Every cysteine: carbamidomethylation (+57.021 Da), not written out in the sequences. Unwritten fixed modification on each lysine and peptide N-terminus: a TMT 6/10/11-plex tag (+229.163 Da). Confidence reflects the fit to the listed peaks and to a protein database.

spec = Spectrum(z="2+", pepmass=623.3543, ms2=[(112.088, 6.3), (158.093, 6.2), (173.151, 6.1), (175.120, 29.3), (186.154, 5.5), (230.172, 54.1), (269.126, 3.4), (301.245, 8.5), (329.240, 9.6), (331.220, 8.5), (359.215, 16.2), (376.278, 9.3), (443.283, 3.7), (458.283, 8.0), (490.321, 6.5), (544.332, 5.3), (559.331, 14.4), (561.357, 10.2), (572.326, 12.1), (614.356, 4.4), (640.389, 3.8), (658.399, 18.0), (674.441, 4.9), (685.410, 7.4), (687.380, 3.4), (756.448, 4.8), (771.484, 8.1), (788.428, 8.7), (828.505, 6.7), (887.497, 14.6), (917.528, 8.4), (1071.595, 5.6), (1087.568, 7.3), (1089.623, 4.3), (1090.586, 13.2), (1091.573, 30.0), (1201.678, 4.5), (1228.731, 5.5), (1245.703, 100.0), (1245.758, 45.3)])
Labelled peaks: 175.120 [y1 +R]; 687.380 [y6]; 788.428 [y7 +T]; 887.497 [y8 +V]; 359.215 [b1 +E]; 458.283 [b2 +V]; 559.331 [b3 +T]; 658.399 [b4 +V]; 771.484 [b5 +L]; 828.505 [b6 +G]; 1071.595 [b8 +NE]; 158.093 [y1-NH3]; 640.389 [b4-H2O]; 331.220 [a1]; 614.356 [precursor-H2O(2+)]; 1245.703 [precursor]; 112.088 [immonium R-NH3]; 230.172 [tag ion]
Call: EVTVLGNER, 99%
Modified residues: only the fixed ones | Monoisotopic mass: 1244.6928 Da | Intensity explained: 59% | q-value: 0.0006 | Source protein: Predicted RNA-binding protein containing KH domain (H16_A2449, Q0K8Y3) | Protein positions: 136-144 | Protein's organism: Cupriavidus necator | Neutral mass: 1244.694 Da | Residues whose order the peaks leave open: N7-E8

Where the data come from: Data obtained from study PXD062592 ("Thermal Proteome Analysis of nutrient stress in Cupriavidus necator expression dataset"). Organism of origin: Cupriavidus necator H16. Recorded for this sample: strain: H16; material: cells. For digestion, trypsin was used. Instrument = Q Exactive. The software merged each recognised isotope cluster into one peak at charge 1.